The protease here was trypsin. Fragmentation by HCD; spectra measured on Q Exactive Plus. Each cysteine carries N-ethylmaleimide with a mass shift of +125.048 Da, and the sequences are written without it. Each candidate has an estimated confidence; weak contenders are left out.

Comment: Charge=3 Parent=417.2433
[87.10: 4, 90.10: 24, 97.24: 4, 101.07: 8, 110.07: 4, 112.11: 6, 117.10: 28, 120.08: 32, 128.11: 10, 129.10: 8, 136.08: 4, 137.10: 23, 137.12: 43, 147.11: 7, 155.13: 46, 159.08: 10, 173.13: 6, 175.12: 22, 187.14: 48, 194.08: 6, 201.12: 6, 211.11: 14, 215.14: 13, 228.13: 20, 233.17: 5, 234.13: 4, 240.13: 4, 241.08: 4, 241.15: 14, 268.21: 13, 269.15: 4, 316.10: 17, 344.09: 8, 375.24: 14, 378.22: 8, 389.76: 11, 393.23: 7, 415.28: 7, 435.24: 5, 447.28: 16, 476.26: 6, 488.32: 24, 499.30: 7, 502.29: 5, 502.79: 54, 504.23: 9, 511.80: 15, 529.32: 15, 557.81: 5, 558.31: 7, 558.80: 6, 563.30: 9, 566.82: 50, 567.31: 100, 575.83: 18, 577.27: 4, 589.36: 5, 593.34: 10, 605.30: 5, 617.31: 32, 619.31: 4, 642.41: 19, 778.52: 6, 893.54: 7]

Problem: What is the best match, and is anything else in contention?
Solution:
- VQEDK[+8.0142]LNFLK[+8.0142] (very strong)

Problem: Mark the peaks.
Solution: immonium Q 101.07 | immonium F 120.08 | y1-H2O 137.12 | y1 155.13 | b2-NH3 211.11 | b2 228.13 | y2 268.21 | y6²⁺ 389.76 | y3 415.28 | y7²⁺ 447.28 | y8-H2O²⁺ 502.79 | y8²⁺ 511.80 | y4 529.32 | y9-H2O²⁺ 566.82 | y9-NH3²⁺ 567.31 | y9²⁺ 575.83 | y5 642.41 | y6 778.52 | y7 893.54

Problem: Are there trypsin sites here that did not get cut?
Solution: There are none.

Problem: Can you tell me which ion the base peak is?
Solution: m/z 567.31 corresponds to y9-NH3²⁺, i.e. the last 9 residues (QEDKLNFLK), charge 2+ after loss of ammonia.

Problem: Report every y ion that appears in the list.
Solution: y1, y2, y3, y4, y5, y6, y7, y8 and y9.

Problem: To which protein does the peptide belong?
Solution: procollagen-proline 4-dioxygenase (PH4alphaEFB, Q9VA69), residues 52 to 61.